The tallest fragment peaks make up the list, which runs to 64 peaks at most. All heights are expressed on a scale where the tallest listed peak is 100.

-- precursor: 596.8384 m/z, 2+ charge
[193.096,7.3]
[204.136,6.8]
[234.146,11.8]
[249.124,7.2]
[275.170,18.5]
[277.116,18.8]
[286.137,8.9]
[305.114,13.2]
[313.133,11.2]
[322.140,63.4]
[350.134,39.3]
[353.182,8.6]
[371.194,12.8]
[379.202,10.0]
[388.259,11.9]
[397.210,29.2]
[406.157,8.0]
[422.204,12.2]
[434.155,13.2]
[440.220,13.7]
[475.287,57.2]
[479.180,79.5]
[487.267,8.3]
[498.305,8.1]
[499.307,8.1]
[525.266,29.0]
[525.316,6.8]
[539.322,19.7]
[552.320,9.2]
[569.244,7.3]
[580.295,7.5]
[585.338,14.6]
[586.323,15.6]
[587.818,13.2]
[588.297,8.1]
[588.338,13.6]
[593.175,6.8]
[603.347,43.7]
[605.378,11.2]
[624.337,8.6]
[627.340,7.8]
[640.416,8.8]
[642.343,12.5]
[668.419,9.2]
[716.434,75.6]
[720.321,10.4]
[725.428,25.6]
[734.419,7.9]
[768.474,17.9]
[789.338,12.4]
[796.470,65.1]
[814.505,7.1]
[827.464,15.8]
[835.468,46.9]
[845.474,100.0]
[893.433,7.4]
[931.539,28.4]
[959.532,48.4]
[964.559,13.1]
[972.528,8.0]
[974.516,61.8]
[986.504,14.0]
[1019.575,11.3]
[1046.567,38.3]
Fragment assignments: 796.470 is b8 | 322.140 is int. AYS | 959.532 is b9 | 1046.567 is b10 | 397.210 is y3 | 525.266 is y5 | 931.539 is a9 | 725.428 is b7 | 539.322 is y10 2+ | 768.474 is a8 | 964.559 is y9 | 234.146 is y2 | 379.202 is y3-H2O | 552.320 is b5-NH3 | 624.337 is y6 | 498.305 is b4
Peptide call: DIIRAVGAYSK
Assignment confidence: confident, 99%
Runners-up: n/a
Mods: none
Elemental formula: C53H89N15O16
Calculated mass: 1191.6612 Da
Share of listed intensity explained: 31%
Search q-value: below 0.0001
Neutral mass: 1191.662 Da
Residues the ladder does not order: I3-R4

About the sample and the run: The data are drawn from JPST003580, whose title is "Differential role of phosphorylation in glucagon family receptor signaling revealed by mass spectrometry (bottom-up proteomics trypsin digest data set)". Organism(s): Homo sapiens. Experimental condition: strain: FreeStyle 293-F; material: cells; treatment: vehicle (DMSO); time: 10 min. The sample was digested using trypsin.